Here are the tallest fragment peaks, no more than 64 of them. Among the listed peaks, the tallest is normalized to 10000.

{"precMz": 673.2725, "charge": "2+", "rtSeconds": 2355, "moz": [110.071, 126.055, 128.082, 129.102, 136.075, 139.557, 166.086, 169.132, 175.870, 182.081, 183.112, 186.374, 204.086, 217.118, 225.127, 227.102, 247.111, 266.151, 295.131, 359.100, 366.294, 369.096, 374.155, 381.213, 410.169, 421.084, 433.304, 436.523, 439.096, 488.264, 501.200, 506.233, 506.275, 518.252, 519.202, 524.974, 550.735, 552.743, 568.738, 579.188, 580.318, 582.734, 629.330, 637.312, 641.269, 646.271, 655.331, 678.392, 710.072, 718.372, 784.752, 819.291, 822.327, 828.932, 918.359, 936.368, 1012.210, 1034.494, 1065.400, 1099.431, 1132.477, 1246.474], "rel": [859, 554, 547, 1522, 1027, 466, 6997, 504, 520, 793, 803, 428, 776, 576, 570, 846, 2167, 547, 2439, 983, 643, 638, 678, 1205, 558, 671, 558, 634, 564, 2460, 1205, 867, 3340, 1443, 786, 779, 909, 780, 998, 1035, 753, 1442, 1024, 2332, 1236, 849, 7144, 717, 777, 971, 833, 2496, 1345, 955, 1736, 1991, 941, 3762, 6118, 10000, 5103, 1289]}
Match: VM[Oxidation]YNSSDHDVY
Probability: 0.99
Precursor mass error: +0.9 ppm
Matched intensity: 31%
Stretches of unproven order: S5-D9
Identified fragments: immonium H = 110.071, immonium Y = 136.075, y1+ = 182.081, b2-CH4SO+ = 183.112, b2+ = 247.111, b10++ = 582.734, parent-CH4SO++ = 641.269, y7+ = 822.327, y8-H2O+ = 918.359, y8+ = 936.368, b9+ = 1065.400, y9+ = 1099.431, y10+ = 1246.474

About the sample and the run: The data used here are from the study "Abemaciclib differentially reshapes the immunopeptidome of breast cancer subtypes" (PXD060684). Sampled organism(s): Homo sapiens. Sample conditions: strain: CAMA-1; material: cell line; health: breast adenocarcinoma (HR+); treatment: abemaciclib. The peptides under study were measured in the absence of a protease digestion step. The instrument was LTQ FT.